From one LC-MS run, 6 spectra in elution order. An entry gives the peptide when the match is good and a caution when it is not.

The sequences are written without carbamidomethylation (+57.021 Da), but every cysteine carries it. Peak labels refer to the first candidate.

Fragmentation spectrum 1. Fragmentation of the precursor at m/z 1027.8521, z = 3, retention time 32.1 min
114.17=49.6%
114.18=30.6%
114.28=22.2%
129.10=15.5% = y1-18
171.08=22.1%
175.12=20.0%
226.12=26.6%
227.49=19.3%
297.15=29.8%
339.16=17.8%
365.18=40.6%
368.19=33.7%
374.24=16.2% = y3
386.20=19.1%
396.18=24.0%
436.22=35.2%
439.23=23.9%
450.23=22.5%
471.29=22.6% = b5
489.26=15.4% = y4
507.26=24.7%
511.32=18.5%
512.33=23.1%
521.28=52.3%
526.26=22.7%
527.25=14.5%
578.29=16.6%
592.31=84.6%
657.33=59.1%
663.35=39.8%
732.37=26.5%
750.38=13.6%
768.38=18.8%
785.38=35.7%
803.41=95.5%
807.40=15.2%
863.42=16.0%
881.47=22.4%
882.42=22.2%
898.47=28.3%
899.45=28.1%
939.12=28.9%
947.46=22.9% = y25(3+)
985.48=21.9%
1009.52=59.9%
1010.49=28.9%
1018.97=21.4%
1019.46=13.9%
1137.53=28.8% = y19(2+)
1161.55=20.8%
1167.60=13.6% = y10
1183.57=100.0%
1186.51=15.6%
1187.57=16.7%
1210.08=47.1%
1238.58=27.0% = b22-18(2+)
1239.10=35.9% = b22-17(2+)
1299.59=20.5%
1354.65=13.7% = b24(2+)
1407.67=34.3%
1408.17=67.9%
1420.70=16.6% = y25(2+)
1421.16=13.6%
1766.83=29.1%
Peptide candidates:
1. KLGATTHVFVVDCSNREEIYSSVN(deam)QVK (confidence 0.50)
2. none of these (confidence 0.50)

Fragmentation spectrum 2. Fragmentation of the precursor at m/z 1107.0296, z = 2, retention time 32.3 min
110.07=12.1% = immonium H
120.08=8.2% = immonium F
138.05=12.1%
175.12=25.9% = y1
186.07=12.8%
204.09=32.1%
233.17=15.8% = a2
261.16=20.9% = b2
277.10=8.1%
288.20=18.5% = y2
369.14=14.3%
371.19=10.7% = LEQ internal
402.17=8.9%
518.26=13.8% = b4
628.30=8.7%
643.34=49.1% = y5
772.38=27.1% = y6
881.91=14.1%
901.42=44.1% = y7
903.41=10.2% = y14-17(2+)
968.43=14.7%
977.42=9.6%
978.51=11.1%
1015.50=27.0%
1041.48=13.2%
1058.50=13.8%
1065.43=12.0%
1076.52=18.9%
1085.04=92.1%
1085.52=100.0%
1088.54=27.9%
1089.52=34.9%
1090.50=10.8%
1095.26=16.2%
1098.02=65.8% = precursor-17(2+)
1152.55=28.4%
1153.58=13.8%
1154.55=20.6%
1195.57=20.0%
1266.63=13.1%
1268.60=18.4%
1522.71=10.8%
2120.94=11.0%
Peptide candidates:
1. FLEQEEQ(deam)LHREEPEELR picked at isotope +1 (confidence 0.50)
2. FLEQEEQLHREEPEELR picked at isotope +2 (confidence 0.30)
3. FLEQ(deam)EEQLHREEPEELR picked at isotope +1 (confidence 0.05)
The 1 Da shift has two readings: isotope or deamidation.

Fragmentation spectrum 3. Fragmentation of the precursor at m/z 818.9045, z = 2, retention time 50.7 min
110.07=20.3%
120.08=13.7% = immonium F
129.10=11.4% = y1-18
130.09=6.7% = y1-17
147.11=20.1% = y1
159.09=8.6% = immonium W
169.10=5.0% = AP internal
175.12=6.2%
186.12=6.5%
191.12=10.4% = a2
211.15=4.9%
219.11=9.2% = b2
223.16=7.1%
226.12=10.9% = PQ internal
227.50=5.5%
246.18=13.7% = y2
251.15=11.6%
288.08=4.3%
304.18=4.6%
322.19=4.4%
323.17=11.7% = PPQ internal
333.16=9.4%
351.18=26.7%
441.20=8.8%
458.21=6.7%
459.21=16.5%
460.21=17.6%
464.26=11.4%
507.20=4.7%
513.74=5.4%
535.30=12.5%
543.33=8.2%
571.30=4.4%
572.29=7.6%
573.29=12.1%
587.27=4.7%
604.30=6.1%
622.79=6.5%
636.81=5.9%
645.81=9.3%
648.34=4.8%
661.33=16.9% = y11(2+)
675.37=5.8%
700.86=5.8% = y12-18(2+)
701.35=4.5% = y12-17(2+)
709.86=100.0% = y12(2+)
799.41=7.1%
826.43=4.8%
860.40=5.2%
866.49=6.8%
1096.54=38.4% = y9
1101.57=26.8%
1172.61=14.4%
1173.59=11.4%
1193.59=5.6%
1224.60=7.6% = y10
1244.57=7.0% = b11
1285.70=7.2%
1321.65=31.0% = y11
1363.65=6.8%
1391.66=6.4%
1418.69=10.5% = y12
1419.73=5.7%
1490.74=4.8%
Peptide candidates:
1. FAPPQPAEPWTFVK with a sodium ion in place of a proton (+21.982 Da); the site is not settled (confidence 0.90)

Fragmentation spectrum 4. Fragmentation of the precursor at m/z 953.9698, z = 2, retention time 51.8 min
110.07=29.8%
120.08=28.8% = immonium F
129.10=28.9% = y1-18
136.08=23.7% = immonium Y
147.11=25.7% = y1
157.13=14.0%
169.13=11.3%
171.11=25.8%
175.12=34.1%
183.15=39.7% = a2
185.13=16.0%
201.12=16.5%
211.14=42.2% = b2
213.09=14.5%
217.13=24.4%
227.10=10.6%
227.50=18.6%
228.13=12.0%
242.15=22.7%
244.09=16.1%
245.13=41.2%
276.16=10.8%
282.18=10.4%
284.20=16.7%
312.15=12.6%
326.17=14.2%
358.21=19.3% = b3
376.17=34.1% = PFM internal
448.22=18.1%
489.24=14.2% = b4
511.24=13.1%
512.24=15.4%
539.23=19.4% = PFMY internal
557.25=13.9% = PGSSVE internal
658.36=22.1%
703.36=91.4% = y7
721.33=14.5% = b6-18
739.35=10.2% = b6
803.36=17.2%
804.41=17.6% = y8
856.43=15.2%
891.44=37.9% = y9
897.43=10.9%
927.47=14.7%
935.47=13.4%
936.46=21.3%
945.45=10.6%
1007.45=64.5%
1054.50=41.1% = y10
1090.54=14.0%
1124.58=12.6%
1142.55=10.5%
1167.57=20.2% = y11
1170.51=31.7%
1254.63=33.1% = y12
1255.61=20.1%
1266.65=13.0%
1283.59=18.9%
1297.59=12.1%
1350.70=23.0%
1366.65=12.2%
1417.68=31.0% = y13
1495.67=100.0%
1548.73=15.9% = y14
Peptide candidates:
1. IPFMYSLYSTPGSSVEK picked at isotope +1 (confidence 0.99)
Calculated mass: 1904.9230 Da; Matched intensity: 41%; Backbone bonds with an ion: 10 of 16; Residues whose order the peaks leave open: I1-P2, P11-E16

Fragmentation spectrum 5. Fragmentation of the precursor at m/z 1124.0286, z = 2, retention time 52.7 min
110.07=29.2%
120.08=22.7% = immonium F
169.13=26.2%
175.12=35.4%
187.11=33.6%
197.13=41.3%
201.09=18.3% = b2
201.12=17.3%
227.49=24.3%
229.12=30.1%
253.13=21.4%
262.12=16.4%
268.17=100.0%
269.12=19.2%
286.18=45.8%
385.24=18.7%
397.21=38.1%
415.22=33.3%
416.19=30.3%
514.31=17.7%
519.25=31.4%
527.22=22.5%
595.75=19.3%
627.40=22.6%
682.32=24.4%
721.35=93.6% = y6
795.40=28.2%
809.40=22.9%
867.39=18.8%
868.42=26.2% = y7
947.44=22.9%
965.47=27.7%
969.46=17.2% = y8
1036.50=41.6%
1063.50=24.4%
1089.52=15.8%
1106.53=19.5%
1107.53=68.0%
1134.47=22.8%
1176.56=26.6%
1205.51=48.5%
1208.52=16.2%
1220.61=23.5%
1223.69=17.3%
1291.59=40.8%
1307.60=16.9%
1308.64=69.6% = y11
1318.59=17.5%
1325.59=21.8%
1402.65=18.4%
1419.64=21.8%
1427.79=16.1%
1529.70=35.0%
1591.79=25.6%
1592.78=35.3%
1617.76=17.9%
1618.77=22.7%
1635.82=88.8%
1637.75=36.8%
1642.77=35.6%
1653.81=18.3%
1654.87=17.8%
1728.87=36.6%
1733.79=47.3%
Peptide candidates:
1. AEFNYNAEPLETFPFDQSK (confidence 0.75)
2. none of these (confidence 0.25)

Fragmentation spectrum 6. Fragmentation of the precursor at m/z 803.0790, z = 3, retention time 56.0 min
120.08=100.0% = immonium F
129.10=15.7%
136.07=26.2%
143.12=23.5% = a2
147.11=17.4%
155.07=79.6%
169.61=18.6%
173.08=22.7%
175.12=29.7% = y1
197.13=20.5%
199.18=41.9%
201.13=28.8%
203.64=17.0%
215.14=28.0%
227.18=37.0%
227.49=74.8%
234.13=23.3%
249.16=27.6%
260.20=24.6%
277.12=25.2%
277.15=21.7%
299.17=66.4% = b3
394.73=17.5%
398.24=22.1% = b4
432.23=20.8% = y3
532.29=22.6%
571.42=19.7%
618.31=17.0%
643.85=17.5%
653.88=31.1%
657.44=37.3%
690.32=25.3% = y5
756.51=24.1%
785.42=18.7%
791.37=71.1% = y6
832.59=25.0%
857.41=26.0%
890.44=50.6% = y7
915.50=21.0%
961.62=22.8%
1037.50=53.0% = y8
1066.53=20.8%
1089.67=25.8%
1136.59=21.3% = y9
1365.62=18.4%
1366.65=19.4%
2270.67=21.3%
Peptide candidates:
1. GIQVVACLTVNDVFVTEEWAR picked at isotope +1 (confidence 0.90)
2. GIQVVACLTVN(deam)DVFVTEEWAR (confidence 0.10)
The 1 Da shift has two readings: isotope or deamidation.
Calculated mass: 2405.2049 Da; Matched intensity: 34%; Backbone bonds with an ion: 9 of 20; Residues whose order the peaks leave open: G1-Q3, V5-D12, W19-A20

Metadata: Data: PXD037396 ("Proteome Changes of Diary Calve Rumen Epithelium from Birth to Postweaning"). The origin of the sample is Bos taurus. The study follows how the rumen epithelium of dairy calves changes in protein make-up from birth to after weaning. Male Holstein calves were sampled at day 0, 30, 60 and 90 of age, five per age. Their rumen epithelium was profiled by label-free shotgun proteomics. Enzyme: trypsin. The fragmentation method was HCD, and the measurements were made on Q Exactive HF.